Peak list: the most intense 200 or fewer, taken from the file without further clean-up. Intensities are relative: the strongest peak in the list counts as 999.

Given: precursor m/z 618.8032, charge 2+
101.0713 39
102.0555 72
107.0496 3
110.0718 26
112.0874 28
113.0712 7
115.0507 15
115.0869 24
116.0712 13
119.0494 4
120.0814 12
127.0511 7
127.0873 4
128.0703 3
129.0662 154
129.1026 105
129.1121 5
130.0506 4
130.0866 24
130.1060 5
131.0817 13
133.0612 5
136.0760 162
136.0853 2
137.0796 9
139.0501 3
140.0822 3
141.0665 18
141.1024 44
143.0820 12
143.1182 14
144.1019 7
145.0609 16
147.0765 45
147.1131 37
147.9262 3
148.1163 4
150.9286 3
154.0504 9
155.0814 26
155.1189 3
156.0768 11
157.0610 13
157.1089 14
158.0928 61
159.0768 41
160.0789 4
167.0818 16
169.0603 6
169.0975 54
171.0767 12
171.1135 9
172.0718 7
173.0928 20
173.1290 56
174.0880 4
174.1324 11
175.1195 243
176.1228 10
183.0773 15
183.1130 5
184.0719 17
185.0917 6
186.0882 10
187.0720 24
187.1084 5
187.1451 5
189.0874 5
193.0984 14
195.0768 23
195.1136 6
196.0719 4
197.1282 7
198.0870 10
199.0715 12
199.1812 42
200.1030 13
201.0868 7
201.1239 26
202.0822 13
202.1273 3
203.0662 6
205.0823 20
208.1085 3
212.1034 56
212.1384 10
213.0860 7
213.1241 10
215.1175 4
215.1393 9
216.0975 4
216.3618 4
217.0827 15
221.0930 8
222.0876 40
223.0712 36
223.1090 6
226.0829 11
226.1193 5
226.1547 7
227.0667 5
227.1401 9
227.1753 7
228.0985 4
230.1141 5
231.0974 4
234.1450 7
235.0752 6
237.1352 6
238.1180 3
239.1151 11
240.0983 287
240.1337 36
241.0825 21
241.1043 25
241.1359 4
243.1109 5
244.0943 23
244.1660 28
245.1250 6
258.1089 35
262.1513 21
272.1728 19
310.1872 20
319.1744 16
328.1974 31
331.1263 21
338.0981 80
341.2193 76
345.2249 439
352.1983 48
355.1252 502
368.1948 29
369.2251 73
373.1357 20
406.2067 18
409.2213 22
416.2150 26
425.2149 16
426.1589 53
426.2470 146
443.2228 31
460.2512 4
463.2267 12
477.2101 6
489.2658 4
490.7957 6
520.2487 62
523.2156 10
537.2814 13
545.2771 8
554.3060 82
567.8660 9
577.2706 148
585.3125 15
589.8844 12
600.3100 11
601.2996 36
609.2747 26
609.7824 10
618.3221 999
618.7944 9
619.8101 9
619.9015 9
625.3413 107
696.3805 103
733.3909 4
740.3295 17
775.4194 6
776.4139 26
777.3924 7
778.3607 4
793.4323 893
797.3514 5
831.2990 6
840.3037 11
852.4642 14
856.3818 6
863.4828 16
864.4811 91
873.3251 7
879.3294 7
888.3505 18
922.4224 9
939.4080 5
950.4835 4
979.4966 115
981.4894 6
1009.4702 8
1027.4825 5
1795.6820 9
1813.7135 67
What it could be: {"EQDAPAAQGPPR": 0.99}
Monoisotopic mass: 1235.5895 Da | Error: +1.9 ppm | Share of listed intensity explained: 46% | Backbone bonds with an ion: 10 of 11 | Source protein: Zinc finger protein 516 (ZNF516, Q92618) | Location: 467-478 | Protein's organism: Homo sapiens | Measured neutral mass: 1235.592 Da | Order not fixed by the main ion series: E1-Q2
Ion assignments: 175.1195 (y1+), 272.1728 (y2+), 369.2251 (y3+), 426.2470 (y4+), 554.3060 (y5+), 625.3413 (y6+), 696.3805 (y7+), 793.4323 (y8+), 979.4966 (y10+), 258.1089 (b2+), 373.1357 (b3+), 157.1089 (y1-H2O+), 158.0928 (y1-NH3+), 352.1983 (y3-NH3+), 409.2213 (y4-NH3+), 537.2814 (y5-NH3+), 776.4139 (y8-NH3+), 545.2771 (y11-H2O++), 240.0983 (b2-H2O+), 241.0825 (b2-NH3+), 355.1252 (b3-H2O+), 426.1589 (b4-H2O+), 523.2156 (b5-H2O+), 102.0555 (a1+), 230.1141 (a2+), 115.0869 (int(AA-CO)), 127.0873 (int(GP-CO)), 141.1024 (int(AP-CO)), 143.0820 (int(AA)), 155.0814 (int(GP)), 159.0768 (int(DA-CO)), 169.0975 (int(AP)), 186.0882 (int(QG)), 187.0720 (int(DA)), 195.1136 (int(PP)), 200.1030 (int(AQ)), 216.0975 (int(QD-CO)), 240.1337 (int(APA)), 244.0943 (int(QD)), 368.1948 (int(PAAQ)), 425.2149 (int(PAAQG)), 101.0713 (imm Q), 112.0874 (imm R-NH3), 129.1121 (imm R), 160.0789 (int(DA-CO) isotope), 176.1228 (y1+ isotope), 241.1043 (b2-H2O+ isotope), 241.1359 (int(APA) isotope)

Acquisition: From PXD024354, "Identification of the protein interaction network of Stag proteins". Source organism: Homo sapiens. The sample: strain: HCT116 RAD21-mAID-mClover OsTIR1; material: chromatin-bound protein immunoprecipitate. Proteolytic enzyme: trypsin. Measurements were performed with Q Exactive as the instrument. Processing: isotope clusters collapsed and converted to charge 1; other peaks left as measured.